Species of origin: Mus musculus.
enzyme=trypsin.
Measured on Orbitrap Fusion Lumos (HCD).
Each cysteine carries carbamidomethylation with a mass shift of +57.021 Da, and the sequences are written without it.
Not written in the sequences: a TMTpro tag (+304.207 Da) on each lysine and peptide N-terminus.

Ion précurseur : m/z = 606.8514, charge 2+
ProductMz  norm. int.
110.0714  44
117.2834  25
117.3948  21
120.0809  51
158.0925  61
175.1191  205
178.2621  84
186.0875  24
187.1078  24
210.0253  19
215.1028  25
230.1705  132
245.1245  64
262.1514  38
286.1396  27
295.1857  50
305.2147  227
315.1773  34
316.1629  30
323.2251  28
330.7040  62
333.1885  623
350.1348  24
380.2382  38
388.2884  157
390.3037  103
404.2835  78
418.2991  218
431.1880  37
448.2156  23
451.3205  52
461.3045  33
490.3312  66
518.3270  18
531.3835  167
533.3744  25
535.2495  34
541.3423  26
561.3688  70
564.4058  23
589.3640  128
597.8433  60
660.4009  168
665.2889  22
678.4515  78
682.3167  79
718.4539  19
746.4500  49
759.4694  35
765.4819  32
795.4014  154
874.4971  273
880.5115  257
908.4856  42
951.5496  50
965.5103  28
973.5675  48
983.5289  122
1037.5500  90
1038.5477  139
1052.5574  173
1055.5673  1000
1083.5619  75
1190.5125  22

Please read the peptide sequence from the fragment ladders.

The 2+ precursor ion, m/z 606.8514, has neutral mass 1211.688 Da.

y ions: C-terminus first, starting mass water plus a proton (19.018):
y1 175.1191: +156.1013 = R
y2 262.1514: +87.0323 = S
y3 333.1885: +71.0371 = A
y4 448.2156: +115.0271 = D
y5 535.2495: +87.0339 = S
y6 682.3167: +147.0672 = F
y7 795.4014: +113.0847 = L/I
Gap from the last y ion to MH+: 417.29 = L/I with the terminal +304.21

b series from the N-terminal end, starting value H+ (1.007):
b1 418.2991: +417.2918 = L/I with the terminal +304.21
b2 531.3835: +113.0844 = L/I
b3 678.4515: +147.0680 = F
b4 765.4819: +87.0304 = S
b5 880.5115: +115.0296 = D
b6 951.5496: +71.0381 = A
Whole peptide (MH+, less water) minus the last b ion: 243.14 = maybe R + S; order not shown

The spectrum matches IIFSDASR, whose calculated mass is 1211.683 Da. Note that the steps do not separate L from I.

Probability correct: 99%
Interpreted peaks: 175.12 (y(1) +R) | 262.15 (y(2) +S) | 333.19 (y(3) +A) | 448.22 (y(4) +D) | 535.25 (y(5) +S) | 682.32 (y(6) +F) | 795.40 (y(7) +I) | 418.30 (b(1) +I) | 531.38 (b(2) +I) | 678.45 (b(3) +F) | 765.48 (b(4) +S) | 880.51 (b(5) +D) | 951.55 (b(6) +A) | 158.09 (y(1)-NH3) | 245.12 (y(2)-NH3) | 315.18 (y(3)-H2O) | 316.16 (y(3)-NH3) | 431.19 (y(4)-NH3) | 665.29 (y(6)-NH3) | 390.30 (a(1)) | 597.84 (prec-H2O²⁺) | 350.13 (int. FSD) | 120.08 (immonium F) | 305.21 (cleaved tag)